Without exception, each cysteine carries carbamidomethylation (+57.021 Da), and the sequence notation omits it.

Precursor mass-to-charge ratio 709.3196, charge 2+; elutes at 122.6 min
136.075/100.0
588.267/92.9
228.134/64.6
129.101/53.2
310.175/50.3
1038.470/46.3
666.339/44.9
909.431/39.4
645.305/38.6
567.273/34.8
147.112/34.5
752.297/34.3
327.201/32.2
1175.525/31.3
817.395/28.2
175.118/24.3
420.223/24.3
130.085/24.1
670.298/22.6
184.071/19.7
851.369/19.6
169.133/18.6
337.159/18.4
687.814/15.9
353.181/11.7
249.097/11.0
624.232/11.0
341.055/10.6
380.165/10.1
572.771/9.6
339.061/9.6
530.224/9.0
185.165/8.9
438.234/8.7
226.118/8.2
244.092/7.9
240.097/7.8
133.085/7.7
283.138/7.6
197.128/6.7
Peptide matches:
1) (+43.01)-AQHEDQVEQYK: probable
Calculated mass: 1416.6270 Da
Error: -1.6 ppm
Intensity explained: 69%
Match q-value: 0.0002
Source protein: Prelamin-A/C (LMNA, P02545)
Location: 250-260
Organism: Homo sapiens
Precursor neutral mass: 1416.625 Da
Stretches of unproven order: A1-Q2
Interpreted peaks:
136.075/100.0 [imm(Y)]
588.267/92.9 [y9++]
228.134/64.6 [internal QV]
129.101/53.2 [y1-H2O]
310.175/50.3 [y2]
1038.470/46.3 [y8]
666.339/44.9 [y5]
909.431/39.4 [y7]
645.305/38.6 [none]
567.273/34.8 [y4]
147.112/34.5 [y1]
752.297/34.3 [b6]
327.201/32.2 [none]
1175.525/31.3 [y9]
817.395/28.2 [none]
175.118/24.3 [none]
420.223/24.3 [y3-H2O]
130.085/24.1 [y1-NH3]
670.298/22.6 [none]
184.071/19.7 [none]
851.369/19.6 [b7]
169.133/18.6 [none]
337.159/18.4 [none]
687.814/15.9 [none]
353.181/11.7 [none]
249.097/11.0 [none]
624.232/11.0 [b5]
341.055/10.6 [none]
380.165/10.1 [b3]
572.771/9.6 [none]
339.061/9.6 [none]
530.224/9.0 [none]
185.165/8.9 [none]
438.234/8.7 [y3]
226.118/8.2 [none]
244.092/7.9 [internal DQ]
240.097/7.8 [none]
133.085/7.7 [none]
283.138/7.6 [none]
197.128/6.7 [none]

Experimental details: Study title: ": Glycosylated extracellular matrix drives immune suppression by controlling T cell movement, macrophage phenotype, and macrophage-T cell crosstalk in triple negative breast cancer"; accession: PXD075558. Biological source: Homo sapiens. Enzyme: trypsin. The instrument in this experiment was Q Exactive.